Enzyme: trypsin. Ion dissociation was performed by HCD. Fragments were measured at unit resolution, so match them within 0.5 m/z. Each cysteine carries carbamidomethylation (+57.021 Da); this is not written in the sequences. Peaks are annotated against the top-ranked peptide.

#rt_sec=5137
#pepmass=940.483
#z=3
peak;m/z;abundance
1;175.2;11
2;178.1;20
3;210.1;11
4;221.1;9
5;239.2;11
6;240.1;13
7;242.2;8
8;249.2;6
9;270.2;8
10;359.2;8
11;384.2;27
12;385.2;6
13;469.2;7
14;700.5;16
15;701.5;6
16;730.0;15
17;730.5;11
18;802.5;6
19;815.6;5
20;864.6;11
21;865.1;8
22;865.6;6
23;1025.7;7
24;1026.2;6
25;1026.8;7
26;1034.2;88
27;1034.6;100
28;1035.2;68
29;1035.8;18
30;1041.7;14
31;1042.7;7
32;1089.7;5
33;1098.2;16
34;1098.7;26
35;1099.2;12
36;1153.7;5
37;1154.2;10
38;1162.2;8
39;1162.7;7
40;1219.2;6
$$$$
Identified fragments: 175.2 -> y1 | 359.2 -> y3 | 700.5 -> y6 | 815.6 -> y7 | 1041.7 -> y9 | 864.6 -> y15 2+ | 1034.2 -> y18 2+ | 1098.2 -> y19 2+ | 1162.2 -> y20 2+ | 221.1 -> b2 | 384.2 -> b3 | 249.2 -> b4 2+ | 270.2 -> y2-H2O | 469.2 -> a4 | 385.2 -> b3 iso1 | 701.5 -> y6 iso1 | 1042.7 -> y9 iso1
Candidate: YGYLQKPLEGPDNFRPEDVIEALR - very strong, 99%
Mods: none; Elemental formula: C128H195N33O39; Calculated mass: 2818.4290 Da; Cleavages seen: 11 of 23; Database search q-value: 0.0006; Observed mass: 2818.427 Da